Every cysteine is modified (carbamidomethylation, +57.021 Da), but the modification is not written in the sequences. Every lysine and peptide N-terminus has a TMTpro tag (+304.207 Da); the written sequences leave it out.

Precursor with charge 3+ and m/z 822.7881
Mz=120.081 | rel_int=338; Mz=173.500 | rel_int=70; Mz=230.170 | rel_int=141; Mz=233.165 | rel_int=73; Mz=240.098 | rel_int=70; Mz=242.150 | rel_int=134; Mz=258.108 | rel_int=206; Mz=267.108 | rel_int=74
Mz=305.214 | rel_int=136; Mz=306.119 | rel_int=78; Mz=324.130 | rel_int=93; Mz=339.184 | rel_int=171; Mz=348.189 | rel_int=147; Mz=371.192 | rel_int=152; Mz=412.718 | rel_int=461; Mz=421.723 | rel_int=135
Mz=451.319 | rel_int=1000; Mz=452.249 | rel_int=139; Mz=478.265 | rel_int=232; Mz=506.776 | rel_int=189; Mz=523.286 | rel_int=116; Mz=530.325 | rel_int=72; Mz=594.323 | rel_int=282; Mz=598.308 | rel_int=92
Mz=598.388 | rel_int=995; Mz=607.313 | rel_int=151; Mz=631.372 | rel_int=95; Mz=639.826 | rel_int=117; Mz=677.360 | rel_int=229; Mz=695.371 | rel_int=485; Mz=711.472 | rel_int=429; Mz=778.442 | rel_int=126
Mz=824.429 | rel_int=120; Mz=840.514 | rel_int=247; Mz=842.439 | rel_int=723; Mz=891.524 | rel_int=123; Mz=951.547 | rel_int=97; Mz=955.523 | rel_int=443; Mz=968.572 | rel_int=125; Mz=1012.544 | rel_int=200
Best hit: M(ox)AATFIGNSTAIQELFK
Certainty: 0.75
Other candidates: MSATFIGNSTAIQELFK (confidence 0.20)
More than one peptide fits the precursor and some of the fragments.
Ion assignments for the first candidate:
* 120.081 = F immonium
* 240.098 = internal QE-H2O
* 242.150 = internal IQ
* 258.108 = internal QE
* 305.214 = intact tag
* 371.192 = internal IQE
* 451.319 = y1
* 452.249 = b1
* 523.286 = b2
* 530.325 = b3-CH4SO
* 594.323 = b3
* 598.388 = y2
* 631.372 = b4-CH4SO
* 677.360 = b4-H2O
* 695.371 = b4
* 711.472 = y3
* 778.442 = b5-CH4SO
* 824.429 = b5-H2O
* 840.514 = y4
* 842.439 = b5
* 891.524 = b6-CH4SO
* 951.547 = y5-NH3
* 955.523 = b6
* 968.572 = y5
* 1012.544 = b7

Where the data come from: The sample under study is from Rattus norvegicus. Conditions of this sample: material: whole brain. Digestion of the proteins employed trypsin. These are HCD spectra acquired on Orbitrap Fusion.